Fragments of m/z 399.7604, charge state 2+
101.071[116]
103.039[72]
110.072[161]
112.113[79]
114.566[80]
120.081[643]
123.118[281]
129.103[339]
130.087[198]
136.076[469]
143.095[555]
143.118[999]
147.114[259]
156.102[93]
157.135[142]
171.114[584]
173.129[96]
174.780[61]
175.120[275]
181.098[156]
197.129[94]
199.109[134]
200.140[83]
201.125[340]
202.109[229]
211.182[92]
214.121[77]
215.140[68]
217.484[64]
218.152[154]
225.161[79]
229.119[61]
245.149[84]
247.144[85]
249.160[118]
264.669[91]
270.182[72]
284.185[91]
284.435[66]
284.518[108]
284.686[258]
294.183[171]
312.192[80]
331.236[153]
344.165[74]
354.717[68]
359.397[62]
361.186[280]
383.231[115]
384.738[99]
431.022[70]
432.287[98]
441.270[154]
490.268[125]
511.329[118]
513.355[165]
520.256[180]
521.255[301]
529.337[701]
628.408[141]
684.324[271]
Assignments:
143.12 → a2+
529.34 → y5+
171.11 → b2+
201.13 → y2-NH3+
129.10 → y1-H2O+
147.11 → y1+
130.09 → y1-NH3+
294.18 → internal-PTL-H2O
218.15 → y2+
331.24 → y3+
628.41 → y6+
511.33 → y5-H2O+
383.23 → internal-PTLA
432.29 → y4+
200.14 → y2-H2O+
312.19 → internal-PTL
270.18 → b3+
Best match: GLVPTLAK [secure, 99%]
Modifications: none
Calculated mass: 797.5011 Da
Explained intensity: 40%
Protein: Suppressor of aac2 lethality (SAL1, A6ZRZ7)
Location: 516-523
Taxon: Saccharomyces cerevisiae
Measured neutral mass: 797.506 Da

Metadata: Material from Saccharomyces cerevisiae was analysed. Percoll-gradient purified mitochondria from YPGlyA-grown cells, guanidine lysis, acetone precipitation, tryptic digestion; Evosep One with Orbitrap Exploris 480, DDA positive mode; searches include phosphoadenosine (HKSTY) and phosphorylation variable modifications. The sample: material: mitochondria; genotype: wild type; method: Orbitrap Exploris 480, DDA positive mode. The proteins had been digested by trypsin. Fragmentation used: HCD.